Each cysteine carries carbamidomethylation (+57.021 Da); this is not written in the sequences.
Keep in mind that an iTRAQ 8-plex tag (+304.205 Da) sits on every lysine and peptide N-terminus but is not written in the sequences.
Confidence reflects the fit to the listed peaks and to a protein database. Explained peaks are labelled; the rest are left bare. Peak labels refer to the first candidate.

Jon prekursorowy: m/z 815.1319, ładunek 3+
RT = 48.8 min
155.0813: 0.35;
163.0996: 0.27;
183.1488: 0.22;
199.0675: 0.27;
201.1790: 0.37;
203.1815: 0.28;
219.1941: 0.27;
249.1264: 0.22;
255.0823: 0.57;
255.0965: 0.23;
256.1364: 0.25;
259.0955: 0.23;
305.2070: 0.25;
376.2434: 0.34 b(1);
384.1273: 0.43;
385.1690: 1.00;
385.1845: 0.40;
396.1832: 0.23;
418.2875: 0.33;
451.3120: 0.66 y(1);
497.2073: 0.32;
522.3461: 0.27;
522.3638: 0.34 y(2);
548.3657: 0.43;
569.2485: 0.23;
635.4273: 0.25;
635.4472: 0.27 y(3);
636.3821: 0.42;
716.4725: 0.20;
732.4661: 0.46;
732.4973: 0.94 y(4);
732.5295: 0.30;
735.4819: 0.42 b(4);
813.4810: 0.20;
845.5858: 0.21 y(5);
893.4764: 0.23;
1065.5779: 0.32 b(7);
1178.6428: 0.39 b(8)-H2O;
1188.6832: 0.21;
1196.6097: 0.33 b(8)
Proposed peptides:
#1 AFLVNESMPGFTLPLAK - confident
Chemical formula: C100[13C]14H183N25[15N]2O29S
Calculated monoisotopic mass: 2442.3806 Da
Matched intensity: 30%
Bond coverage: 9 of 16
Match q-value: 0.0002
From protein: PWWP domain-containing protein (Ahy_A05g023441, A0A445D3X3)
Location: 282-298

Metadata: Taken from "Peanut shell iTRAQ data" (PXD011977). The sample was obtained from Arachis hypogaea. The sample: run type: fraction series; material: shell; extract: high-pH reversed-phase peptide fraction; itraq channels: mixed treatment conditions. Digestion of the proteins employed trypsin. Instrument: TripleTOF 5600.